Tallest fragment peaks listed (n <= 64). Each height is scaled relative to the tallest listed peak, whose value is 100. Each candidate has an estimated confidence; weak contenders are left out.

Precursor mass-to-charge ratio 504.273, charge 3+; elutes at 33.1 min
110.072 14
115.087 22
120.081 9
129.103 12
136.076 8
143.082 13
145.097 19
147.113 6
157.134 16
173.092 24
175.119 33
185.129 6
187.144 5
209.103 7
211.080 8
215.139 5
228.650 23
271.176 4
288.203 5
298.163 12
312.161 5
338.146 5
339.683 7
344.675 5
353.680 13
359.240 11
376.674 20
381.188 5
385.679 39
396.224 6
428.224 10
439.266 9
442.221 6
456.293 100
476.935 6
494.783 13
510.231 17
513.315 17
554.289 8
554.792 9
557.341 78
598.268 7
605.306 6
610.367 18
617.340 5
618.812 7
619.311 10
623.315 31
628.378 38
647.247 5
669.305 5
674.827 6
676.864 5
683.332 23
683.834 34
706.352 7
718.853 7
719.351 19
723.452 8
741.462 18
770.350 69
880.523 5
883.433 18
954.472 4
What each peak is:
175.119 → y1
288.203 → y2
359.240 → y3
456.293 → y4
228.650 → y4 2+
557.341 → y5
628.378 → y6
741.462 → y7
173.092 → b2
381.188 → b4
510.231 → b5
623.315 → b6
312.161 → b6 2+
770.350 → b7
385.679 → b7 2+
883.433 → b8
442.221 → b8 2+
954.472 → b9
271.176 → y2-NH3
439.266 → y4-NH3
610.367 → y6-H2O
723.452 → y7-H2O
605.306 → b6-H2O
706.352 → b7-CH4SO
376.674 → b7-H2O 2+
145.097 → a2
115.087 → int(AA-CO)
143.082 → int(AA)
157.134 → int(IA-CO)
185.129 → int(IA)
209.103 → int(AH)
338.146 → int(AHE)
110.072 → immonium H
Proposed sequence: TAAHEIM[Oxidation]IATPAIR (confidence 99%)
Modifications: oxidation on M7
Calculated monoisotopic mass: 1509.7973 Da
Bond coverage: 11 of 13
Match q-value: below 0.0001
Protein match: Type IV pilus twitching motility protein PilT (pilT, Q0K742)
Position in protein: 278-291
Observed mass: 1509.797 Da
Residues whose order the peaks leave open: T1-A2, A3-H4

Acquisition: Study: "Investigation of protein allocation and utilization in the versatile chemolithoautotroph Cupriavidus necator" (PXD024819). The sample under study is from Cupriavidus necator H16. Experimental condition: strain: H16 (DSM 428); genome: GCA_000009285.2; material: whole cells; setting: chemostat steady state; medium: minimal medium, ammonium limitation (fructose carbon source); dilution rate: 0.20 per hour. Protease: trypsin. The fragmentation method was HCD, and the measurements were made on Q Exactive HF.